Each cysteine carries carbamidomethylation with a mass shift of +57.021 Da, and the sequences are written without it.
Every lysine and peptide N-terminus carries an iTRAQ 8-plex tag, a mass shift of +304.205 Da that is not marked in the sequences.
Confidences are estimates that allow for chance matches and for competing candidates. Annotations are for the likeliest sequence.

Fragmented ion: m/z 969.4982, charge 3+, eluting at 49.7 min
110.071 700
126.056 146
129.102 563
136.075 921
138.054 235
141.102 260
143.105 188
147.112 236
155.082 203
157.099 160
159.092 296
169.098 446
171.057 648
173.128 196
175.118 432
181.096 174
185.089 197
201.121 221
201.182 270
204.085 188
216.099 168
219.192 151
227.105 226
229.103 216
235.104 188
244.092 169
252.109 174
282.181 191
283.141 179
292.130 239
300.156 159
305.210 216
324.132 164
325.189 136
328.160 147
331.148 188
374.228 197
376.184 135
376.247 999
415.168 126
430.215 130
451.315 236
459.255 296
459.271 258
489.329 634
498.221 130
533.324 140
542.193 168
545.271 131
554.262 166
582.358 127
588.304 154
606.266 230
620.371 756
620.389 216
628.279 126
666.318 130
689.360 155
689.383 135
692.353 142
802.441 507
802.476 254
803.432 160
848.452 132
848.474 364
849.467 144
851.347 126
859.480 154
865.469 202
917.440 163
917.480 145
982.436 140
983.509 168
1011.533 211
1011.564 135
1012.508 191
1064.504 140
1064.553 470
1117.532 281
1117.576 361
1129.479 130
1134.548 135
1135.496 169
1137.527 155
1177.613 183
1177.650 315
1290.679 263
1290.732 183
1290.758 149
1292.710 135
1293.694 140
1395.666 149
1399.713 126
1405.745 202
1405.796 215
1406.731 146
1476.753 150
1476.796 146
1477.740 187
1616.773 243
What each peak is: 110.071: imm. H; 136.075: imm. Y; 175.118: y1; 283.141: PAN internal; 300.156: ADI internal; 305.210: cleaved tag; 376.184: IFD internal; 376.247: b1; 459.271: y4; 489.329: b2; 588.304: y5; 620.371: b3; 689.360: y6; 802.441: y7; 848.474: b5; 917.480: y8; 1011.533: b6; 1064.553: y9; 1177.613: y10; 1405.745: y12; 1476.753: y13; 1616.773: b12
Match: AIMPMYPANHADIIFDITEGNLR
Chance of being right: 0.99
Mods: only the fixed ones; Calculated monoisotopic mass: 2905.4773 Da; Error: -1.6 ppm; Cleavages seen: 16 of 22; Protein match: Fibulin-1 (FBLN1, A0ABI7Y0U6); Protein positions: 622-644; Protein's organism: Felis catus; Measured neutral mass: 2905.473 Da

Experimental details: Species: Felis catus. Sample details: time: 7 days post-infection. The peptides result from digestion with trypsin. Acquisition was done on TripleTOF 5600.